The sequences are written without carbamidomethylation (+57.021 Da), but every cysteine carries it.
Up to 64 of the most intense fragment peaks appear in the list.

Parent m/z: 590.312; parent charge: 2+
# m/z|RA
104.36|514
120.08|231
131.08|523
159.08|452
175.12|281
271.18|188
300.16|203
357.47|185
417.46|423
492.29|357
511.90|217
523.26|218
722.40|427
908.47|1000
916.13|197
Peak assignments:
175.12	y1 +R
492.29	y4 +GFL
722.40	y6 +MV
908.47	y8 +GE
159.08	b2 +SA
271.18	y2-NH3
131.08	a2
300.16	IGE internal
120.08	Imm-F
Shortlist:
1) SAIGEMVGFLR - 99%
Elemental formula: C52H86N14O15S
Intensity explained: 68%
Bonds covered: 5 of 10
Protein: Thymidylate synthase (thyA, Q7WP13)
Protein's organism: Bordetella bronchiseptica
Order not shown by the fragments: S1-A2, G4-E5, M6-V7, G8-L10

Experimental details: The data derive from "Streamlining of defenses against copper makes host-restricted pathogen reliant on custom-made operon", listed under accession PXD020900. The sample originates from Bordetella bronchiseptica. Sample details: material: cells; medium: Stainer-Scholte medium. Digestion was done with trypsin. Which instrument? Q Exactive.